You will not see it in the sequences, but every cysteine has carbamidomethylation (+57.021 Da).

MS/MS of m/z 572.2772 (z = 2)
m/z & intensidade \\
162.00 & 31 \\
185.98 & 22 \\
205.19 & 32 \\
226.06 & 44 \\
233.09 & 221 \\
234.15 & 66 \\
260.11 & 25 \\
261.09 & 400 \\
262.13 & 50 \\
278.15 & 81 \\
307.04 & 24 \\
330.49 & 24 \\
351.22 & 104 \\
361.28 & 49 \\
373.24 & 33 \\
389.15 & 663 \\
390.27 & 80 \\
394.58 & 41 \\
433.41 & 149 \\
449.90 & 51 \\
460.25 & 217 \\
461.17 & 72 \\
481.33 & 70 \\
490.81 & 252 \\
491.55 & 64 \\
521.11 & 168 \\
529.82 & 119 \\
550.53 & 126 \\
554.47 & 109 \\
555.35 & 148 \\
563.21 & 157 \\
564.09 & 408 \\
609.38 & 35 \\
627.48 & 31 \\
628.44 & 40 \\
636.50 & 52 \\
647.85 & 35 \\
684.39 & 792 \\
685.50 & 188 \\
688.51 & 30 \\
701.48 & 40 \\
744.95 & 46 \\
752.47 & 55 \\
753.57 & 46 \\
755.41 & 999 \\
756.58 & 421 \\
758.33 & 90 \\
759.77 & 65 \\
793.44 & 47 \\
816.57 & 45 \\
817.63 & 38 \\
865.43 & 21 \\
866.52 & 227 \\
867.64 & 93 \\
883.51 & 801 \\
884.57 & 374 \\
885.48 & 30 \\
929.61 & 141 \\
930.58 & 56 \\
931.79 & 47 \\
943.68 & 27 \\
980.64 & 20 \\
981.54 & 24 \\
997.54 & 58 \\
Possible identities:
1. [+26.0157]-YAQAGFEGFK	75%
Measured neutral mass: 1142.540 Da
Explained peaks: 233.09 (a2), 261.09 (b2), 351.22 (y3), 361.28 (a3), 389.15 (b3), 390.27 (b3 M+1), 433.41 (y8-H2O^2), 460.25 (b4), 461.17 (b4 M+1), 563.21 (parent-H2O^2), 609.38 (y5-H2O), 627.48 (y5), 684.39 (y6), 685.50 (y6 M+1), 755.41 (y7), 756.58 (y7 M+1), 793.44 (b7), 865.43 (y8-H2O), 866.52 (y8-NH3), 867.64 (y8-NH3 M+1), 883.51 (y8), 884.57 (y8 M+1), 980.64 (b9-NH3), 997.54 (b9)

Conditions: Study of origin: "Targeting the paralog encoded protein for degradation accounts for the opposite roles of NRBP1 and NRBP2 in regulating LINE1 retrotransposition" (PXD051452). The sample analysed here came from Homo sapiens. Experimental condition: strain: MCF-7; material: cells; extract: immunoprecipitate, in-gel trypsin digest. Proteins were subjected to digestion with trypsin. Fragments were measured at unit resolution, so match them within 0.5 m/z.